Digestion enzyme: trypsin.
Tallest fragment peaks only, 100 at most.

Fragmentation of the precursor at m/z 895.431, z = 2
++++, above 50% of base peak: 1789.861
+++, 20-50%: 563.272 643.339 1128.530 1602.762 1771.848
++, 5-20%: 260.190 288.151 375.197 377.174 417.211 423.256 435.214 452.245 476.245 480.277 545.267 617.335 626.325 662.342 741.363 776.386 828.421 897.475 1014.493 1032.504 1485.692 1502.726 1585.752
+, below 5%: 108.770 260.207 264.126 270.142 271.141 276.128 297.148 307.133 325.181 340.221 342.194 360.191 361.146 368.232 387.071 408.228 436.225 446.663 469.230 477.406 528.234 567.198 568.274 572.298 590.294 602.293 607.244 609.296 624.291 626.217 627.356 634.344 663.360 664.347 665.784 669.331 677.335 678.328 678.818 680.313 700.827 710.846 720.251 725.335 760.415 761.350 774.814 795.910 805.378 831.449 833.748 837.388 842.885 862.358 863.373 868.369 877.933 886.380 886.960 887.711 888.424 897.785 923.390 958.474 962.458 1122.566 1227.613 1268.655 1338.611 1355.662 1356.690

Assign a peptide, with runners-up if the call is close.
SVTFQVNGENAYGYLK
Assignment confidence: confident, 99%

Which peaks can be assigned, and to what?
m/z 260.190: y2
m/z 270.142: b3-H2O
m/z 288.151: b3
m/z 375.197: FQV internal
m/z 417.211: b4-H2O
m/z 423.256: y3
m/z 435.214: b4
m/z 476.245: VTFQ internal
m/z 480.277: y4
m/z 545.267: b5-H2O
m/z 563.272: b5
m/z 626.325: y5-NH3
m/z 643.339: y5
m/z 662.342: b6
m/z 669.331: y12-H2O++
m/z 678.328: y12++
m/z 776.386: b7
m/z 828.421: y7
m/z 962.458: b9
m/z 1014.493: y9
m/z 1128.530: y10
m/z 1227.613: y11
m/z 1338.611: y12-NH3
m/z 1355.662: y12
m/z 1485.692: y13-NH3
m/z 1502.726: y13
m/z 1585.752: y14-H2O
m/z 1789.861: prec